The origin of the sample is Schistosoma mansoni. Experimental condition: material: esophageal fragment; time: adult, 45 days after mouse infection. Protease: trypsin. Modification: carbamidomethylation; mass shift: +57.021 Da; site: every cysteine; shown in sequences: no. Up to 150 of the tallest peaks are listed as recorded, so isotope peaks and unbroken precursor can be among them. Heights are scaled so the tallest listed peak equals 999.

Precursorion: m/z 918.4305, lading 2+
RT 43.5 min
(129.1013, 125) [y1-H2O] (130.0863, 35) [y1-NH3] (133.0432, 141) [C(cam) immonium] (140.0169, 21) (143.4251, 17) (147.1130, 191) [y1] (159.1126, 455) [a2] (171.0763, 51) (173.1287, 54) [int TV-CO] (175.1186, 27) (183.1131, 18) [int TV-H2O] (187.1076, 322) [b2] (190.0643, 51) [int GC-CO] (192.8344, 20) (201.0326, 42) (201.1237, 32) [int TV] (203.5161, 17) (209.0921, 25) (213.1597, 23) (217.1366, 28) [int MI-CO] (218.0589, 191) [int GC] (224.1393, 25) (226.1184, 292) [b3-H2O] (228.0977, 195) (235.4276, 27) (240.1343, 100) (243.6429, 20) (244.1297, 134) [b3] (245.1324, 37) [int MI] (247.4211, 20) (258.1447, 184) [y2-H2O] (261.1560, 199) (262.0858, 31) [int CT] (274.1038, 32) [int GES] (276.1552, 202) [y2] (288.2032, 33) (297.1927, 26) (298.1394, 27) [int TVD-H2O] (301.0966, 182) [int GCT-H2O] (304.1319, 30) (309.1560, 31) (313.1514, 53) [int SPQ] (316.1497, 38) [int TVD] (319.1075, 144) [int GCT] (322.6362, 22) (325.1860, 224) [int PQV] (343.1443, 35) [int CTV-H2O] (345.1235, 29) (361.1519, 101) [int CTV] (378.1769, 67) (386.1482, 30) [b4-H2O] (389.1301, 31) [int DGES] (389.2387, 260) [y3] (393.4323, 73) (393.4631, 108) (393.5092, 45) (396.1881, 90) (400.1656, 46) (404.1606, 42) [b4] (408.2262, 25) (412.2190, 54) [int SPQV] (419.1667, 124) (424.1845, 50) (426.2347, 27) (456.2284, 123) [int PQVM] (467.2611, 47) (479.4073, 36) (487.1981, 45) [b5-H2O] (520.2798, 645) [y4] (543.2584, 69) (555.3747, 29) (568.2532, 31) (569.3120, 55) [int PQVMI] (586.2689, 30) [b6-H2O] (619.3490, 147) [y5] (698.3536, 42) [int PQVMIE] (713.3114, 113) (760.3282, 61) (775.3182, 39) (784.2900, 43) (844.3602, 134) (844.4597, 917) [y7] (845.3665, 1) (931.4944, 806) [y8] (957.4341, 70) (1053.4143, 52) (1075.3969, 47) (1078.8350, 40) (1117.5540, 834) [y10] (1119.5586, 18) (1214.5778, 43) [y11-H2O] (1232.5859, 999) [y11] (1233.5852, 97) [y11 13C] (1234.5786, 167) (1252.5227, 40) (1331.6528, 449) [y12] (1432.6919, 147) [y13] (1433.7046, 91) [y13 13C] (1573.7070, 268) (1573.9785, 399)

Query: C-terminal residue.
Lysine, written K.

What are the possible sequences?
- SVGCTVDGESPQVMIEK (prob. 99%)

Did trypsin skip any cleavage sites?
Zero.

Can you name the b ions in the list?
b2, b3 and b4.

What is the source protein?
Large ribosomal subunit protein uL11 (G4V9G5), residues 138 to 154.

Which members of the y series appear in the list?
y1, y2, y3, y4, y5, y7, y8, y10, y11, y12 and y13.